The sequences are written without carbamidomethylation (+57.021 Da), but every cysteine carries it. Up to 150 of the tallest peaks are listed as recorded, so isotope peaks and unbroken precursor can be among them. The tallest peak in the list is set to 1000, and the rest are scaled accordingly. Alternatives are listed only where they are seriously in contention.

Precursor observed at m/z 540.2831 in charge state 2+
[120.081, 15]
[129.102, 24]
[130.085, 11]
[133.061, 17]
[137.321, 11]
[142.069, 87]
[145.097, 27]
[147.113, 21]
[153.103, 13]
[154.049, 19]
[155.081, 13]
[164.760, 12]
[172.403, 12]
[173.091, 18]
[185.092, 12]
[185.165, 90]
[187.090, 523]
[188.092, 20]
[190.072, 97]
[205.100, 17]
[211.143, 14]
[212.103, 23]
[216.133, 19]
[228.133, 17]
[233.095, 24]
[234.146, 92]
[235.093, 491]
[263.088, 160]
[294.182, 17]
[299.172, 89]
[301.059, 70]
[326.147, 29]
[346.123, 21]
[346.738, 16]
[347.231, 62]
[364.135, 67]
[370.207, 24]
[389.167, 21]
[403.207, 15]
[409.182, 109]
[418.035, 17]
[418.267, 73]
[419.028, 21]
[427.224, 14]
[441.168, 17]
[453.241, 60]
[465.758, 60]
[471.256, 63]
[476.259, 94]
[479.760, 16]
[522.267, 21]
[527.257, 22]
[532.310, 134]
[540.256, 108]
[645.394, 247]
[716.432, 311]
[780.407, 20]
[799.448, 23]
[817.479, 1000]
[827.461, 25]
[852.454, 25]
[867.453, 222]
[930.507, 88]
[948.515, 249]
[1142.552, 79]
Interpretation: MMTALNALSK
Match confidence: confident
Mods: none
Molecular formula: C45H82N12O14S2
Monoisotopic mass: 1078.5515 Da
Precursor error: +0.1 ppm
Measured neutral mass: 1078.552 Da
Residues whose order the peaks leave open: none
Assignments:
- 817.479: y8
- 235.093: a2
- 716.432: y7
- 948.515: y9
- 645.394: y6
- 263.088: b2
- 532.310: y5
- 234.146: y2
- 299.172: ALN internal
- 930.507: y9-H2O
- 418.267: y4
- 364.135: b3
- 347.231: y3
- 465.758: y9-H2O(2+)
- 145.097: TA-CO internal
- 129.102: y1-H2O
- 233.095: MT internal
- 370.207: ALNA internal
- 147.113: y1
- 346.123: b3-H2O
- 216.133: y2-H2O
- 173.091: TA internal
- 228.133: LN internal
- 205.100: MT-CO internal
- 155.081: TA-H2O internal
- 130.085: y1-NH3

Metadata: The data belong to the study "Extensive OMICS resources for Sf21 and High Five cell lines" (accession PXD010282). The study covers Spodoptera frugiperda and Trichoplusia ni. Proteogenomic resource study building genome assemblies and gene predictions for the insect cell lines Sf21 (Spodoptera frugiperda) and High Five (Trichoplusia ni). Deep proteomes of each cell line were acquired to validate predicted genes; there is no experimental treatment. Digestion enzyme: trypsin. The peak lists were processed by MaxQuant, which moves fragments of known charge to their 1+ m/z.